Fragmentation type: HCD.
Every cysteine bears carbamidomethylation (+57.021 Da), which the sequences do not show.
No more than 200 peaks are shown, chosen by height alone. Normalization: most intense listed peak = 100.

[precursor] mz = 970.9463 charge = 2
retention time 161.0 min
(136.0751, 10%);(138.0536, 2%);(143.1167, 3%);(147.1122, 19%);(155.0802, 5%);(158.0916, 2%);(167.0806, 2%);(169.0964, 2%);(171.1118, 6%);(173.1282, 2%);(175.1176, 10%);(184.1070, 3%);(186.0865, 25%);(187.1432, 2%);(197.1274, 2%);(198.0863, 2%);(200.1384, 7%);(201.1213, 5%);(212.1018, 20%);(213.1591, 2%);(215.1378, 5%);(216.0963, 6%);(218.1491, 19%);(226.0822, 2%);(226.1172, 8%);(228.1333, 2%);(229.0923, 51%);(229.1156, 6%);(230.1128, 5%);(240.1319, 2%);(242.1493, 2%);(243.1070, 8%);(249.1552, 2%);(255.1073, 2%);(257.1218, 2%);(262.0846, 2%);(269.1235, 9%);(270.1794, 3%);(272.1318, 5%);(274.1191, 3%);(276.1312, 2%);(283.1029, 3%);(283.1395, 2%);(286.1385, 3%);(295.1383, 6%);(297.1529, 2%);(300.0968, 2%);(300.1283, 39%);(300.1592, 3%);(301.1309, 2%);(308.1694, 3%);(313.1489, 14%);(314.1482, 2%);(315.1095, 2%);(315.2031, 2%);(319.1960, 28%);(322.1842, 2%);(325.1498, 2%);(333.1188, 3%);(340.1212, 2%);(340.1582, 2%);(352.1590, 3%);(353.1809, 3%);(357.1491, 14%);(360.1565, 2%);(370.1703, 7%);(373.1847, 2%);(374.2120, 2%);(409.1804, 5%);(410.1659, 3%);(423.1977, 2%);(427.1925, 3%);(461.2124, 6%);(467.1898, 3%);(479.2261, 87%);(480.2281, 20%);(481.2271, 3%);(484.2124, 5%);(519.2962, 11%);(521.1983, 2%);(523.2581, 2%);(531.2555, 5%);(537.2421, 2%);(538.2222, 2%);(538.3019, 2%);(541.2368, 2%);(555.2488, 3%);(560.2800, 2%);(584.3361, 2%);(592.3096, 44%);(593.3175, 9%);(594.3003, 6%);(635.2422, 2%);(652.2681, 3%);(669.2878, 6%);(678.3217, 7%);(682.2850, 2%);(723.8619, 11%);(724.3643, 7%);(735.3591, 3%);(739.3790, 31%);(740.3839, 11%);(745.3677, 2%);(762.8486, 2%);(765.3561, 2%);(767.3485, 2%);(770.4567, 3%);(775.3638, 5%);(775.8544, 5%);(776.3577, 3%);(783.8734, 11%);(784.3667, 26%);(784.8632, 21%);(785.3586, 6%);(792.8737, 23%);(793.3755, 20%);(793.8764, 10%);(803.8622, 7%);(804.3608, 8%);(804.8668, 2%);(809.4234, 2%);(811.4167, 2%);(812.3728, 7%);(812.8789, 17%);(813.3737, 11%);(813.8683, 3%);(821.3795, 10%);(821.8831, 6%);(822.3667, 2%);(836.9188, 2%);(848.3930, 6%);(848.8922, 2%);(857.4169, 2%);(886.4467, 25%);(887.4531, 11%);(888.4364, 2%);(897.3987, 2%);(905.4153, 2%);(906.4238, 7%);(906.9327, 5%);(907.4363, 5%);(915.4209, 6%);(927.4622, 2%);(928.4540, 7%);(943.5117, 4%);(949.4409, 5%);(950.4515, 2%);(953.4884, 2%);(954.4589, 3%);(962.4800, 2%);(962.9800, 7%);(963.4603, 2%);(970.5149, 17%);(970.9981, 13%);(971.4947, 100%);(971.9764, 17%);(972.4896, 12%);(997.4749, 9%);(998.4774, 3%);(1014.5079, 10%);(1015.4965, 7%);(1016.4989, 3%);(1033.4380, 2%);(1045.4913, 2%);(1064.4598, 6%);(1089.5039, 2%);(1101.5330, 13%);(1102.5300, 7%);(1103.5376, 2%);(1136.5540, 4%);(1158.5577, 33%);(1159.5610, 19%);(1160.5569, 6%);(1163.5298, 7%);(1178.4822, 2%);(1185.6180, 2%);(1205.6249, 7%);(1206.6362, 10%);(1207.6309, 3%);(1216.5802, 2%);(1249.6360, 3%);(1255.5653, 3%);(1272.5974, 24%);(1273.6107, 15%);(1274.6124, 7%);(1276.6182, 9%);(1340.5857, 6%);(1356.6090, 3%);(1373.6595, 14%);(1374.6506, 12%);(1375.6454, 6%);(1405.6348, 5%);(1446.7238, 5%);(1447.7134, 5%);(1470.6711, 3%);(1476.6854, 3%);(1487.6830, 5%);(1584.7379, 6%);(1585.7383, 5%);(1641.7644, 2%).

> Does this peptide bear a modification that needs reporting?
Yes. What should be reported: carbamylation on the N-terminus.

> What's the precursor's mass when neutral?
By the relation M = (m/z − 1.00728) × 2, M is 1939.878 Da.

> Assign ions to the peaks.
147.1122 y1+, 218.1491 y2+, 319.1960 y3+, 479.2261 y4+, 592.3096 y5+, 739.3790 y6+, 886.4467 y7+, 1014.5079 y8+, 1101.5330 y9+, 1158.5577 y10+, 1272.5974 y11+, 1373.6595 y12+, 1487.6830 y13+, 1584.7379 y14+, 792.8737 y14++, 1641.7644 y15+, 821.3795 y15++, 229.0923 b2+, 300.1283 b3+, 357.1491 b4+, 669.2878 b7+, 200.1384 y2-H2O+, 201.1213 y2-NH3+, 461.2124 y4-H2O+, 997.4749 y8-NH3+, 1255.5653 y11-NH3+, 1356.6090 y12-NH3+, 678.3217 y12-H2O++, 1470.6711 y13-NH3+, 783.8734 y14-H2O++, 784.3667 y14-NH3++, 812.3728 y15-H2O++, 812.8789 y15-NH3++, 848.3930 y16-NH3++, 905.4153 y17-NH3++, 283.1029 b3-NH3+, 340.1212 b4-NH3+, 652.2681 b7-NH3+, 272.1318 a3+, 155.0802 internal GP, 158.0916 internal NA-CO, 184.1070 internal PN-CO, 186.0865 internal NA, 198.0863 internal NT-H2O, 212.1018 internal PN, 216.0963 internal NT, 226.1172 internal AGP, 243.1070 internal NAG, 262.0846 internal CT, 269.1235 internal GPN, 274.1191 internal IC, 276.1312 internal QF, 295.1383 internal PNT-H2O, 313.1489 internal PNT, 315.1095 internal CTA-H2O, 333.1188 internal CTA, 340.1582 internal NAGP, 370.1703 internal GPNT, 423.1977 internal QFF, 427.1925 internal PNTN, 484.2124 internal PNTNG, 301.1309 b3+ M+1, 480.2281 y4+ M+1, 481.2271 y4+ M+2, 593.3175 y5+ M+1, 740.3839 y6+ M+1, 784.8632 y14-NH3++ M+1, 785.3586 y14-NH3++ M+2, 793.3755 y14++ M+1, 793.8764 y14++ M+2, 813.3737 y15-NH3++ M+1, 813.8683 y15-NH3++ M+2, 821.8831 y15++ M+1, 848.8922 y16-NH3++ M+1, 887.4531 y7+ M+1, 998.4774 y8-NH3+ M+1, 1102.5300 y9+ M+1, 1103.5376 y9+ M+2, 1159.5610 y10+ M+1, 1160.5569 y10+ M+2, 1273.6107 y11+ M+1, 1274.6124 y11+ M+2, 1585.7383 y14+ M+1

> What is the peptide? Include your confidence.
[+43.0058]-ANAGPNTNGSQFFICTAK
Probability correct: 0.99